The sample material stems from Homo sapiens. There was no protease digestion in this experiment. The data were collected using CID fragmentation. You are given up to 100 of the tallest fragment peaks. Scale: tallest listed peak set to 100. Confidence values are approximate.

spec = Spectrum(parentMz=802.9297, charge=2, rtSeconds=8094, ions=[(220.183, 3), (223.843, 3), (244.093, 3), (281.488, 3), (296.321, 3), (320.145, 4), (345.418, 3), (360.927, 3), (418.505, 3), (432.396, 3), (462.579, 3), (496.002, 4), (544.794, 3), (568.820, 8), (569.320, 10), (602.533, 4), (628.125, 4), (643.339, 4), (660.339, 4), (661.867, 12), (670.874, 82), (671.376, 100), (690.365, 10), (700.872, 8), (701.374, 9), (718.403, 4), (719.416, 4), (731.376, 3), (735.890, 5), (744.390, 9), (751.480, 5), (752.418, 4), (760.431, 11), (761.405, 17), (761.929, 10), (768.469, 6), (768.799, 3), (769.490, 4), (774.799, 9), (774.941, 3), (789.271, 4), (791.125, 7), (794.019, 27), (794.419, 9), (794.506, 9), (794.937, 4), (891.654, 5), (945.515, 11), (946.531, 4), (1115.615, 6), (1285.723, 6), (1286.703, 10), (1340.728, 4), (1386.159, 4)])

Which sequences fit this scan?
{"TYPQGLALAKEIDSV": "99%"}

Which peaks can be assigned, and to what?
{"320.15": "y3", "660.34": "b6", "661.87": "y13-H2O++", "670.87": "y13++", "671.38": "y13++ isotope", "690.37": "y6", "700.87": "b13++", "701.37": "b13++ isotope", "731.38": "b7", "735.89": "b14-NH3++", "744.39": "b14++", "752.42": "y14++", "761.41": "y7", "794.42": "precursor-NH3++", "945.52": "y9", "1115.62": "y11", "1285.72": "b12", "1340.73": "y13"}

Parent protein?
Ras-related C3 botulinum toxin substrate 2 (RAC2, P15153), residues 138 to 152.